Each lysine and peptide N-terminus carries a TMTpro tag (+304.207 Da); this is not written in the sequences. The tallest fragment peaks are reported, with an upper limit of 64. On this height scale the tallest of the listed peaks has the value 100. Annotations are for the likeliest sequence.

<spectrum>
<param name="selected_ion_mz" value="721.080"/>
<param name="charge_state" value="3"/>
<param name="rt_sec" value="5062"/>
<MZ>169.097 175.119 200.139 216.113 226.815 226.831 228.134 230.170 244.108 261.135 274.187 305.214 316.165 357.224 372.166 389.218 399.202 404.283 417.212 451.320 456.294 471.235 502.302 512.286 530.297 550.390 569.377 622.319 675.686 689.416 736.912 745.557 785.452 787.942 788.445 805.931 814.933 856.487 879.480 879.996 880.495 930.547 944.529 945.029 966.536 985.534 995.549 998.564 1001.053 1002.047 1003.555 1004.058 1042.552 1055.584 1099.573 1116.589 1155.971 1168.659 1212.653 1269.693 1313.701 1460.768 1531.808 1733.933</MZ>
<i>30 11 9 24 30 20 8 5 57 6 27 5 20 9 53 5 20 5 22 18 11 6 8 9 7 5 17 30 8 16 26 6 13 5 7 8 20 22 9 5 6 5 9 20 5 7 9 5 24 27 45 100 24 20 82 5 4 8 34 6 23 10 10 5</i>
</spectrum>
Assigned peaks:
175.119,y1
274.187,y2
305.214,intact tag
404.283,b1
689.416,b4
736.912,y14^2
879.480,y17^2
Peptide call: VVADIAGVPAQINIAEVR with a sodium ion in place of a proton (+21.982 Da); the site is not settled
Estimated confidence: unlikely, 25%

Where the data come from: The proteins underwent trypsin digestion. For these measurements the instrument was Orbitrap Fusion Lumos.